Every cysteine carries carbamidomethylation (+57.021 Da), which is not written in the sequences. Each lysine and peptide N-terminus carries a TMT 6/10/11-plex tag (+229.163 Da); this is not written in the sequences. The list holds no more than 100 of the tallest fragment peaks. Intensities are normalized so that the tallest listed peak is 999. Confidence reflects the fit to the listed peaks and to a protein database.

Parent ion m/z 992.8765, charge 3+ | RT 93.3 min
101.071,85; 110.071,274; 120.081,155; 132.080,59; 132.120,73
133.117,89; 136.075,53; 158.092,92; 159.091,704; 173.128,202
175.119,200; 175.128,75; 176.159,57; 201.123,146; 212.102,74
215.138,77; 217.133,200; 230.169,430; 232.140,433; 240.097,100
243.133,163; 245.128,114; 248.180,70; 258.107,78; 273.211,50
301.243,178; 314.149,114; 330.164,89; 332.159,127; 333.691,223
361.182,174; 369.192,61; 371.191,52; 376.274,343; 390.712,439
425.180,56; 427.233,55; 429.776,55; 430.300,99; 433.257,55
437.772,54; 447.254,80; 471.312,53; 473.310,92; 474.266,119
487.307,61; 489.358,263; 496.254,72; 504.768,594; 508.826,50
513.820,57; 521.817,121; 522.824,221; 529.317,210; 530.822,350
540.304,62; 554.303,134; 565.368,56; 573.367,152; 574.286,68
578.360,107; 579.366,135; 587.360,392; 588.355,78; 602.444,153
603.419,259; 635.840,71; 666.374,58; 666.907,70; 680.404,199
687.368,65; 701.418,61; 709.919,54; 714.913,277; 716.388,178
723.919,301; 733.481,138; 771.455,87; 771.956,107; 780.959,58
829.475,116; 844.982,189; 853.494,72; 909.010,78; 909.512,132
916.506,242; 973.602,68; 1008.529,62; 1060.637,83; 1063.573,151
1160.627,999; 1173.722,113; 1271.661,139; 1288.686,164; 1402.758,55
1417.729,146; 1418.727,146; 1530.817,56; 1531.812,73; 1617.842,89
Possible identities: {"KP(ox)SSVSLWSLEQPFSIELIEGR": "more likely than not"}
Ion assignments:
175.119 → y(1)
232.140 → y(2)
361.182 → y(3)
474.266 → y(4)
716.388 → y(6)
829.475 → y(7)
916.506 → y(8)
1063.573 → y(9)
1160.627 → y(10)
1288.686 → y(11)
1417.729 → y(12)
1530.817 → y(13)
1617.842 → y(14)
437.772 → b(4)++
973.602 → b(5)
487.307 → b(5)++
1060.637 → b(6)
530.822 → b(6)++
1173.722 → b(7)
680.404 → b(8)++
723.919 → b(9)++
844.982 → b(11)++
909.010 → b(12)++
158.092 → y(1)-NH3
1271.661 → y(11)-NH3
635.840 → y(11)-H2O++
521.817 → b(6)-H2O++
578.360 → b(7)-H2O++
714.913 → b(9)-H2O++
771.455 → b(10)-H2O++
173.128 → internal-SL-CO
201.123 → internal-SL
215.138 → internal-LE-CO
217.133 → internal-PF-CO
240.097 → internal-EQ-H2O
243.133 → internal-LE
245.128 → internal-PF
258.107 → internal-EQ
314.149 → internal-PFS-H2O
330.164 → internal-SLE
332.159 → internal-PFS
371.191 → internal-LEQ
574.286 → internal-PFSIE
687.368 → internal-PFSIEL
101.071 → Q immonium
120.081 → F immonium
159.091 → W immonium
230.169 → tag ion
771.956 → b(10)-H2O++ M+1
909.512 → b(12)++ M+1
1418.727 → y(12) M+1
1531.812 → y(13) M+1

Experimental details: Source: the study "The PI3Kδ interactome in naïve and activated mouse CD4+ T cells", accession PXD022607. Material from Mus musculus was analysed. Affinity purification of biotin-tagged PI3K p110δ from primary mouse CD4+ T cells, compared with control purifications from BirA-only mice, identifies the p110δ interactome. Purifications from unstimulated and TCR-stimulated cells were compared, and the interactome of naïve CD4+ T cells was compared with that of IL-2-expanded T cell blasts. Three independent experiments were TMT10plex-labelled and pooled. Recorded for this sample: material: CD4+ T cell blasts; extract: streptavidin affinity purification; mixed: p110δ-AviTag vs control pull-down, unstimulated vs TCR-stimulated. Digestion: trypsin. Fragmentation by HCD; spectra measured on Q Exactive Plus.